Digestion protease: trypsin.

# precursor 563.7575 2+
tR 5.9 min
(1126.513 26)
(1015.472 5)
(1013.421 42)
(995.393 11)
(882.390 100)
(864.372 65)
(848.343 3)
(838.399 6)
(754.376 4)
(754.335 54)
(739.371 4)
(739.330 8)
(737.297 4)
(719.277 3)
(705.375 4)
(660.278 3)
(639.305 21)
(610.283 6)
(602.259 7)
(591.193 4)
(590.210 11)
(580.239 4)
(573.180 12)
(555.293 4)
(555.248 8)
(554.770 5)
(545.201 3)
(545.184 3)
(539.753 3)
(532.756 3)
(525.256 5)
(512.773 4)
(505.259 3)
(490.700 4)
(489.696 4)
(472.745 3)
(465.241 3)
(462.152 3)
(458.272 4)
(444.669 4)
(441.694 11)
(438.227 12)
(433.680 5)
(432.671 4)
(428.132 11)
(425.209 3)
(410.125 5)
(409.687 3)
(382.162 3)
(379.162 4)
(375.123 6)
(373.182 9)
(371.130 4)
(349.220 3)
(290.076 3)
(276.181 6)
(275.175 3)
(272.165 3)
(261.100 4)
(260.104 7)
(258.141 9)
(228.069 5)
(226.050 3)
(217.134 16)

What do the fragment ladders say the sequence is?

The precursor is at m/z 563.7575, its charge is 2+, and its neutral mass is 1125.500 Da.

y series, C-terminal residue first, counted from water plus a proton (19.018):
y2 275.175: +256.157 = possibly K + Q (order not shown)
y3 438.227: +163.052 = Y
y4 525.256: +87.029 = S
y5 639.305: +114.049 = N
y6 754.335: +115.030 = D
y7 882.390: +128.055 = Q
y8 1013.421: +131.031 = M
Interval from the last y ion to the full peptide (MH+): 113.09 = L/I

Reading from the N-terminal end, the b series starts at a proton (1.007):
b? 373.182: +372.175 = a gap consistent with W + W
b? 602.259: +229.077 = possibly D + N (order not shown)

From these steps alone: LMQDNSY<gap 256.157>. L = Leu or Ile.

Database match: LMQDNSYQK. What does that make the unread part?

256.157: QK, 256.154 by calculation
Total: 1125.512 Da calculated, 1125.500 Da from the precursor.

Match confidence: 0.99
Fragment matches: 217.13 [a2], 258.14 [y2-NH3], 260.10 [int(MQ)], 275.18 [y2], 373.18 [b3], 438.23 [y3], 441.69 [y7++], 525.26 [y4], 555.25 [p-NH3++], 602.26 [b5], 639.31 [y5], 737.30 [y6-NH3], 754.34 [y6], 864.37 [y7-H2O], 882.39 [y7], 1013.42 [y8], 1126.51 [p]